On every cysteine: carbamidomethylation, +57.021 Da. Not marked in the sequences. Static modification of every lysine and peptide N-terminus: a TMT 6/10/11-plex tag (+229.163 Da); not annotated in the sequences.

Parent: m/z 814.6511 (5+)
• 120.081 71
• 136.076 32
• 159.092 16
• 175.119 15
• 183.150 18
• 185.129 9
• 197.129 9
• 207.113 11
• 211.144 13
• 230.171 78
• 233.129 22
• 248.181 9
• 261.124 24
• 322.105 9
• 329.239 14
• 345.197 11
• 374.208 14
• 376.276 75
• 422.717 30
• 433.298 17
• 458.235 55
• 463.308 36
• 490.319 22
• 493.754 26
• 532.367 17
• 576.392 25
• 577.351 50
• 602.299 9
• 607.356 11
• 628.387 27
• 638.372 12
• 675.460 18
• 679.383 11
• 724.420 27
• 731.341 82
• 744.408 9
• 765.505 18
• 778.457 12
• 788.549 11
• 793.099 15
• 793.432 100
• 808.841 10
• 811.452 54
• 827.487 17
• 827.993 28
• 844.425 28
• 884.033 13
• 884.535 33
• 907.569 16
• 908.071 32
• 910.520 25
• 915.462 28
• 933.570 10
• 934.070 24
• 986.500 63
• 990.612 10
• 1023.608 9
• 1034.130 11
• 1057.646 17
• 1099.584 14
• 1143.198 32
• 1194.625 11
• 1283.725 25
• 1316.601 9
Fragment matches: {"376.276": "y1", "490.319": "y2", "577.351": "y3", "724.420": "y4", "811.452": "y5", "910.520": "y6", "1023.608": "y7", "1283.725": "y9", "345.197": "b1", "602.299": "b4", "731.341": "b5", "844.425": "b6", "915.462": "b7", "986.500": "b8", "1099.584": "b9", "183.150": "internal-PI-CO", "185.129": "internal-IA", "211.144": "internal-PI", "233.129": "internal-PY-CO", "261.124": "internal-PY", "374.208": "internal-PYL", "120.081": "Imm-F", "136.076": "Imm-Y", "159.092": "Imm-W", "230.171": "whole tag"}
Leading candidate: DAEGEIAAILTEWNGKPISANFPYLVSFSNK
Reliability: very likely
Other possibilities: n/a
PTMs: only the fixed ones
Formula: C179[13C]12H293N40[15N]3O54
Precursor mass error: +9.2 ppm
Cleavages seen: 15 of 30
Protein match: Ferredoxin-thioredoxin reductase, variable chain (ftrV, P24018)
Location: 30-60
Organism: Synechococcus sp.
Residues whose order the peaks leave open: A2-G4, L10-F22, P23-Y24

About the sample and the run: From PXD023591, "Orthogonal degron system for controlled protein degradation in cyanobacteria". Species sampled: Synechococcus elongatus PCC 7942 = FACHB-805. Experimental condition: strain: PCC 7942; method: TMT labelling, nanoLC-MS/MS Q Exactive HF-X, HCD DDA; mixed conditions: uninduced, 2 h induced, 4 h induced degron system (3 replicates each). The protein sample was treated with trypsin for digestion.